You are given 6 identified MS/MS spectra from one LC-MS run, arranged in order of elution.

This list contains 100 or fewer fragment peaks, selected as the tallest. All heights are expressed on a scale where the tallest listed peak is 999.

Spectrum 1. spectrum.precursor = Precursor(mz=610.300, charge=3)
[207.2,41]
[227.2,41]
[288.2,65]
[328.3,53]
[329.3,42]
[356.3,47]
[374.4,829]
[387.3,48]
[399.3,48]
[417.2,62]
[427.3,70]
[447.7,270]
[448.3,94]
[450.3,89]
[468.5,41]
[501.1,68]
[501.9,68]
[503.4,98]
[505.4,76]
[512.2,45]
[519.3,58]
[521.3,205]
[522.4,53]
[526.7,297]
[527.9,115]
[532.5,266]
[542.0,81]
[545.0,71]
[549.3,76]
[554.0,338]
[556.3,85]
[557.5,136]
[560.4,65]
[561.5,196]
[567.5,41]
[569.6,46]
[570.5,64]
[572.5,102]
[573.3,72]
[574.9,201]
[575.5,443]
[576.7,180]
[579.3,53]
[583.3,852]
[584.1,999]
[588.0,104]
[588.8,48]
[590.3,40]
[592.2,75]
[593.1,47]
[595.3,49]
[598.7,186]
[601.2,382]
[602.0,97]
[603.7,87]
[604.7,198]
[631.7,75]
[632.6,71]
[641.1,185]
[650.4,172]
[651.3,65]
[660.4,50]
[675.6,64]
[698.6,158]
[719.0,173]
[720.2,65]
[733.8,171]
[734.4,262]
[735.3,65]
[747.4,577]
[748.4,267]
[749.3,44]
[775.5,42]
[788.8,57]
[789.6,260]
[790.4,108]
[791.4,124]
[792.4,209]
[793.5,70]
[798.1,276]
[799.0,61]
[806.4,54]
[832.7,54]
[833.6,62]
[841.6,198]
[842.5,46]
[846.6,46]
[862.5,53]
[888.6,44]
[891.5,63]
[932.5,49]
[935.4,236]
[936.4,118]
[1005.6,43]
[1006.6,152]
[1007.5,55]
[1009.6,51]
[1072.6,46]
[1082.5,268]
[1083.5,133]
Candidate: FSQADKEEFPEAFKR
Assignment confidence: 99%
Competing matches: none found
Mods: none
Share of listed intensity explained: 36%
Neutral mass: 1827.878 Da
Order not fixed by the main ion series: K6-E7, F13-R15
Peak identities: y3 +FKR (450.3), y4 +A (521.3), y5 +E (650.4), y6 +P (747.4), y6(2+) (374.4), y7(2+) +F (447.7), y10(2+) +KEE (641.1), y11(2+) +D (698.6), y12(2+) +A (733.8), y13(2+) +Q (798.1), y14(2+) +S (841.6), y14(3+) (561.5), b5 (549.3), b7 +KE (806.4), b8 +E (935.4), b9 +F (1082.5), b9(2+) (542.0), b10(2+) +P (590.3), a2 (207.2), y4-18 or y8-18(2+) (503.4), prec-18(3+) (604.7), y4 13C (522.4), y5 13C (651.3), y6 13C (748.4), b8 13C (936.4), b9 13C (1083.5)

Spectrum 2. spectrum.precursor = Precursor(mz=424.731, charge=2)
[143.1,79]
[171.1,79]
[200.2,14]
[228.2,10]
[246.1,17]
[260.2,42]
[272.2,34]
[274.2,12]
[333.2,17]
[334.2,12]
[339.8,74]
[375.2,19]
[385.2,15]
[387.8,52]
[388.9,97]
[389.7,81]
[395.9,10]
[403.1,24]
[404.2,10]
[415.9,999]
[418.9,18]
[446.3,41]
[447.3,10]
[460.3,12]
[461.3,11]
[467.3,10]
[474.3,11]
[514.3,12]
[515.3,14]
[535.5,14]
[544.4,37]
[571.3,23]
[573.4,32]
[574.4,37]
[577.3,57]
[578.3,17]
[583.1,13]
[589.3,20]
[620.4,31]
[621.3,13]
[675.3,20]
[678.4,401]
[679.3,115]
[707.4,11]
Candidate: GITMADLK
Assignment confidence: 99%
Competing matches: none found
Mods: none
Share of listed intensity explained: 73%
Neutral mass: 847.447 Da
Order not fixed by the main ion series: G1-I2, A5-D6, L7-K8
Peak identities: y2 +LK (260.2), y5 +MAD (577.3), y6 +T (678.4), y6(2+) (339.8), b2 +GI (171.1), b3 +T (272.2), b4 +M (403.1), b6 +AD (589.3), b6-18 (571.3), a2 (143.1), prec-18(2+) (415.9), y5 13C (578.3), y6 13C (679.3)

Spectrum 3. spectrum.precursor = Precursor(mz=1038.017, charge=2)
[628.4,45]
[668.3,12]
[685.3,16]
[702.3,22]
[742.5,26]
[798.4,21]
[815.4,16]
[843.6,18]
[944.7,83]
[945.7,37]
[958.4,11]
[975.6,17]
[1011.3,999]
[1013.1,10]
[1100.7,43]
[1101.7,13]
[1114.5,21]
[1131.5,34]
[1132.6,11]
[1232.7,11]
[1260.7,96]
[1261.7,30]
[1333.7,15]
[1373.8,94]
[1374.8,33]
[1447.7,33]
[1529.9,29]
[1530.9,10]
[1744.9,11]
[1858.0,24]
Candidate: NANDMGVIC[Carbamidomethyl]GVTTNPSLIAK
Assignment confidence: 99%
Competing matches: none found
Mods: carbamidomethylation on C9
Share of listed intensity explained: 41%
Neutral mass: 2074.019 Da
Order not fixed by the main ion series: N1-M5, G6-V7, G10-V11, P15-L17, A19-K20
Peak identities: y6 (628.4), y7 +N (742.5), y8 +T (843.6), y9 +T (944.7), y11 +GV (1100.7), y12 +C[Carbamidomethyl] (1260.7), y13 +I (1373.8), y15 +GV (1529.9), b7 (702.3), b8 +I (815.4), b11 +C[Carbamidomethyl]GV (1131.5), b12 +T (1232.7), b13 +T (1333.7), b14 +N (1447.7), b17 +PSL (1744.9), b18 +I (1858.0), b7-17 (685.3), b8-17 (798.4), b9-17 (958.4), b11-17 (1114.5), y11 13C (1101.7), b11 13C (1132.6), y12 13C (1261.7), y13 13C (1374.8), y15 13C (1530.9)

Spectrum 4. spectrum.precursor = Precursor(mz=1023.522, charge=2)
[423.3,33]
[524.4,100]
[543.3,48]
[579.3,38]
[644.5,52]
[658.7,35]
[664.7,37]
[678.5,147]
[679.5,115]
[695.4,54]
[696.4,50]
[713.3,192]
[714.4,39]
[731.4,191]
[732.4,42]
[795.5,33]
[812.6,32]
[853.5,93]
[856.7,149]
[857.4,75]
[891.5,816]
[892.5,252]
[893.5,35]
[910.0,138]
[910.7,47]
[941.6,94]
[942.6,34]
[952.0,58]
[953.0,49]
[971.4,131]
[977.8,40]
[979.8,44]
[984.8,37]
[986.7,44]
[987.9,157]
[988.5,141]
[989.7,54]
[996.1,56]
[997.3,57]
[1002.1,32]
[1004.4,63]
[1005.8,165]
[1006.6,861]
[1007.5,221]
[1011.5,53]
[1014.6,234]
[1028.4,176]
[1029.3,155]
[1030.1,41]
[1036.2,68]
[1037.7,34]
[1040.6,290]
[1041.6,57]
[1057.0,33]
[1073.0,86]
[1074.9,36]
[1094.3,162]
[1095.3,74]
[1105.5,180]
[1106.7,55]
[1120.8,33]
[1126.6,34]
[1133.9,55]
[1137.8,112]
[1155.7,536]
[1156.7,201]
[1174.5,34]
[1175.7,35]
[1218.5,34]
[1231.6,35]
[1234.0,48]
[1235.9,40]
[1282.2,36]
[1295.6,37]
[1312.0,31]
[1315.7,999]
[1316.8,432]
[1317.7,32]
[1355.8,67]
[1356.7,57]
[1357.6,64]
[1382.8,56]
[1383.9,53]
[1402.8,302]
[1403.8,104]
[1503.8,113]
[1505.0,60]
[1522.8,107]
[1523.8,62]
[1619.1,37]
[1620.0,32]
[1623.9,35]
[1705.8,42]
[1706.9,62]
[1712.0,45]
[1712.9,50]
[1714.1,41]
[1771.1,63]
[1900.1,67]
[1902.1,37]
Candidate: VQISDTSPIVDPGNVTFEK
Assignment confidence: 99%
Competing matches: none found
Mods: none
Share of listed intensity explained: 66%
Neutral mass: 2045.029 Da
Order not fixed by the main ion series: V1-Q2, S4-D5, P8-I9, P12-V15
Peak identities: y3 +FEK (423.3), y4 +T (524.4), y8 (891.5), y9 +D (1006.6), y10 +V (1105.5), y12 +PI (1315.7), y13 +S (1402.8), y14 +T (1503.8), y16 +SD (1705.8), y16(2+) (853.5), y17(2+) +I (910.0), b5 (543.3), b6 +T (644.5), b7 +S (731.4), b9 +PI (941.6), b10 +V (1040.6), b11 +D (1155.7), b15 (1522.8), b16 +T (1623.9), b17 +F (1771.1), b18 +E (1900.1), y9-18 (988.5), b7-18 (713.3), b11-18 (1137.8), prec-18(2+) (1014.6), b7 13C (732.4), y8 13C (892.5), b9 13C (942.6), y9-18 13C (989.7), y9 13C (1007.5), b10 13C (1041.6), y10 13C (1106.7), b11 13C (1156.7), y12 13C (1316.8), y13 13C (1403.8), y14 13C (1505.0), b15 13C (1523.8)

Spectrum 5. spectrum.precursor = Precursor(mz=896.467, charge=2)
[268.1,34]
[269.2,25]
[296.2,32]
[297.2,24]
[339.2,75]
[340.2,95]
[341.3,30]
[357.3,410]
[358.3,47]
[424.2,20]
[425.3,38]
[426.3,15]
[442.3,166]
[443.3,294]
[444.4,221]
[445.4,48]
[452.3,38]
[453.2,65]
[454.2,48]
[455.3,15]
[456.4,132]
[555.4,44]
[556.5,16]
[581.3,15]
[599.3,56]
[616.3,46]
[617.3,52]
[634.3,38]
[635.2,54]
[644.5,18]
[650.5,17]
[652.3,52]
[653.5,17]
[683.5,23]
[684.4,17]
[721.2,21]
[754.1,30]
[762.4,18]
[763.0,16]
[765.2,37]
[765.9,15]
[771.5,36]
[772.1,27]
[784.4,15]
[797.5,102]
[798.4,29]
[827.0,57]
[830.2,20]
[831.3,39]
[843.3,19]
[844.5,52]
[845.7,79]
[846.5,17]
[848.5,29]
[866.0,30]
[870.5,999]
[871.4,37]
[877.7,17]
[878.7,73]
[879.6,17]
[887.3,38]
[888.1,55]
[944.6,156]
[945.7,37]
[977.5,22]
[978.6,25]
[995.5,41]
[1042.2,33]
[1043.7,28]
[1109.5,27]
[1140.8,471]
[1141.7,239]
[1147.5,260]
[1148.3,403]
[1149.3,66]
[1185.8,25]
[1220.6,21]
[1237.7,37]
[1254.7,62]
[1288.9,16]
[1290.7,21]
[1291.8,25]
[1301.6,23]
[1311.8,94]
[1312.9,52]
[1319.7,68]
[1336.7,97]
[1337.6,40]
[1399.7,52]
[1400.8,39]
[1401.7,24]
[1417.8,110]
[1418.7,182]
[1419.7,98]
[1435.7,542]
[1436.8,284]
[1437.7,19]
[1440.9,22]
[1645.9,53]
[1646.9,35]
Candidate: YSTEGNPVFNQVVPLK
Assignment confidence: 99%
Competing matches: none found
Mods: none
Share of listed intensity explained: 50%
Neutral mass: 1790.919 Da
Order not fixed by the main ion series: Y1-S2, P14-L15
Peak identities: y3 +PLK (357.3), y4 +V (456.4), y5 +V (555.4), y6 +Q (683.5), y7 +N (797.5), y8 +F (944.6), y9 +V (1043.7), y10 +P (1140.8), y11 +N (1254.7), y12 +G (1311.8), y13 +E (1440.9), y13(2+) (721.2), y14(2+) +T (771.5), b6 (652.3), b8 +PV (848.5), b9 +F (995.5), b10 +N (1109.5), b12 +QV (1336.7), b13 +V (1435.7), b15 +PL (1645.9), y3-18 (339.2), y3-17 (340.2), b6-18 (634.3), b6-17 (635.2), b9-18 (977.5), b9-17 (978.6), b11-17 (1220.6), b12-17 (1319.7), b13-18 (1417.8), b13-17 (1418.7), a4 (453.2), y3 13C (358.3), y5 13C (556.5), b6 13C (653.5), y7 13C (798.4), y8 13C (945.7), y10 13C (1141.7), y12 13C (1312.9), b12 13C (1337.6), b13-17 13C (1419.7), b13 13C (1436.8), b15 13C (1646.9)

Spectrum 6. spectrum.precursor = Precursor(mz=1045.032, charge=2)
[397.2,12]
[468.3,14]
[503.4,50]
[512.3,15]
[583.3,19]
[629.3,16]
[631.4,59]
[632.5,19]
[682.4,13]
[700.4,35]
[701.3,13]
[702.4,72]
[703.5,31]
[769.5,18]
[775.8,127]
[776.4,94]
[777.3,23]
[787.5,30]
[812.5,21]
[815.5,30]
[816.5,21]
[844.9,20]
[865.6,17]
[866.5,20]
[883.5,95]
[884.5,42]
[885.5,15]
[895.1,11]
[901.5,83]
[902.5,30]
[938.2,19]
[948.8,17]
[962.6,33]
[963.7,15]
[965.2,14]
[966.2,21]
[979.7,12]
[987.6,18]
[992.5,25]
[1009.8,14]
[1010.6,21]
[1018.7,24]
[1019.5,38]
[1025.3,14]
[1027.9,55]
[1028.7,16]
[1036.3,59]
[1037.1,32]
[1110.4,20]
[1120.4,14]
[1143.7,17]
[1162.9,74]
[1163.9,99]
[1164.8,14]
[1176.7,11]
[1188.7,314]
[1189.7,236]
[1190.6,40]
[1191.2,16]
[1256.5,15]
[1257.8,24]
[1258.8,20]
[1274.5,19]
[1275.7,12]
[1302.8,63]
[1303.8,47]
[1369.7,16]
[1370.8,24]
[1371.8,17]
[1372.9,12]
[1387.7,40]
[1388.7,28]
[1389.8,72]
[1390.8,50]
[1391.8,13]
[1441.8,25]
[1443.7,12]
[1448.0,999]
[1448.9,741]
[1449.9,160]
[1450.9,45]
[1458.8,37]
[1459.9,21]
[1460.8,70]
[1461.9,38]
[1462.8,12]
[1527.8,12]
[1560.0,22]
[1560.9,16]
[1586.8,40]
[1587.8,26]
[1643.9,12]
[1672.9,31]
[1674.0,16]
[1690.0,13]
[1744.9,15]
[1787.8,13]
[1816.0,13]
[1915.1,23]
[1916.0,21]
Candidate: DVSVEVASNPEFLAQGTAVR
Assignment confidence: 99%
Competing matches: none found
Mods: none
Share of listed intensity explained: 36%
Neutral mass: 2088.049 Da
Order not fixed by the main ion series: D1-E5, P10-E11, G16-T17, A18-V19
Peak identities: y5 (503.4), y6 +Q (631.4), y7 +A (702.4), y8 +L (815.5), y9 +F (962.6), y11 +PE (1188.7), y12 +N (1302.8), y13 +S (1389.8), y14 +A (1460.8), y15 +V (1560.0), b7 (700.4), b8 +S (787.5), b9 +N (901.5), b13 (1387.7), b14 +A (1458.8), b15 +Q (1586.8), b17 +GT (1744.9), b19 +AV (1915.1), b9-18 (883.5), b13-17 (1370.8), b14-17 (1441.8), prec-18(2+) (1036.3), y6 13C (632.5), b7 13C (701.3), y7 13C (703.5), b9 13C (902.5), y9 13C (963.7), y11 13C (1189.7), y12 13C (1303.8), b13 13C (1388.7), y13 13C (1390.8), b14 13C (1459.9), y14 13C (1461.9), y15 13C (1560.9), b15 13C (1587.8), b19 13C (1916.0)

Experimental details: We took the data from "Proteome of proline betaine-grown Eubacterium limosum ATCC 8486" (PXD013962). Origin (species): Eubacterium limosum. Conditions of this sample: strain: ATCC 8486; material: cells; medium: defined medium with 50 mM proline betaine; treatment: growth substrate proline betaine. The peptides result from digestion with trypsin. The instrument was Orbitrap Fusion. MS2 resolution: low (0.5 m/z tolerance).